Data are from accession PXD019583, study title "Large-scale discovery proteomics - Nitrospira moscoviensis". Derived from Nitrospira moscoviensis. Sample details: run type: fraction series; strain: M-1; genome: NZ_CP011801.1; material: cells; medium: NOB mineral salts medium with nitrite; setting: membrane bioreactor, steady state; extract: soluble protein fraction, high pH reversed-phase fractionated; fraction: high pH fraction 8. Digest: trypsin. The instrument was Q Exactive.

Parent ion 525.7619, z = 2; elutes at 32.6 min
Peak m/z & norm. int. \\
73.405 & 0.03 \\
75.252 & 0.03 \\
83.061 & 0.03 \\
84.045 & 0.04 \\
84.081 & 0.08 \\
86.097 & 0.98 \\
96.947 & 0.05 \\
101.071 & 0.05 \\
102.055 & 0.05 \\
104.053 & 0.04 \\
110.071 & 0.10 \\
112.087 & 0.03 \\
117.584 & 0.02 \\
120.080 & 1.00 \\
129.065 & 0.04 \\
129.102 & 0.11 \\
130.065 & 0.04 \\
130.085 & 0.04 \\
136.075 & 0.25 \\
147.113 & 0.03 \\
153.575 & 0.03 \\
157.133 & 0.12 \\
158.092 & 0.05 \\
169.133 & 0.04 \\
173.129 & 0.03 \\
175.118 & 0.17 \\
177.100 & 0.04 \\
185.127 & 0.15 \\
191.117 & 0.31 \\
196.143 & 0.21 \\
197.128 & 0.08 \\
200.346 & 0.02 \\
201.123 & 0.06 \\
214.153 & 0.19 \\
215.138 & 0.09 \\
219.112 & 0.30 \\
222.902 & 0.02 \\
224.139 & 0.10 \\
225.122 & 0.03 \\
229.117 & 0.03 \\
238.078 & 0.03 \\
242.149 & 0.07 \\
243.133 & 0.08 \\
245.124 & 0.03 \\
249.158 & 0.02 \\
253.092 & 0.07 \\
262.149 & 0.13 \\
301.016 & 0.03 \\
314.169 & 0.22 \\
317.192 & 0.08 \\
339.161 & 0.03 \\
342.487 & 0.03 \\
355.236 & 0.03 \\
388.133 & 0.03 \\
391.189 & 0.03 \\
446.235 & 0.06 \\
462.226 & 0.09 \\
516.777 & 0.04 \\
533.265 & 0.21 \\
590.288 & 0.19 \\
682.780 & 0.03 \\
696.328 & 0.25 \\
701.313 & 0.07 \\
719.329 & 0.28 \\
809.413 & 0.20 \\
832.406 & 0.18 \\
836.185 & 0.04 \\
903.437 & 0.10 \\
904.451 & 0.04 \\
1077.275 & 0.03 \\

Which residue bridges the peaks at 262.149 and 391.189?
The gap comes to 129.040. The residue that fits is glutamate (E), residue mass 129.043.

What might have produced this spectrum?
FAIEQAESR (very high, 99%)

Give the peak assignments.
{"120.080": "imm. F", "86.097": "imm. L/I", "191.117": "a2", "219.112": "b2", "719.329": "y6", "314.169": "AIE internal", "590.288": "y5", "832.406": "y7", "175.118": "y1", "185.127": "AI internal", "262.149": "y2", "157.133": "AI-CO internal", "903.437": "y8", "215.138": "IE-CO internal", "462.226": "y4", "243.133": "IE internal", "701.313": "y6-H2O", "101.071": "imm. Q", "158.092": "y1-NH3", "102.055": "imm. E", "84.045": "imm. E-H2O", "245.124": "y2-NH3", "225.122": "IE-H2O internal", "112.087": "imm. R-NH3", "391.189": "y3"}
Apparently also in the isolation window: QLLYSEAAR/2 at m/z 525.78, with b2 242.149, y3 317.192, y4 446.235, y5 533.265, y6 696.328, y7 809.413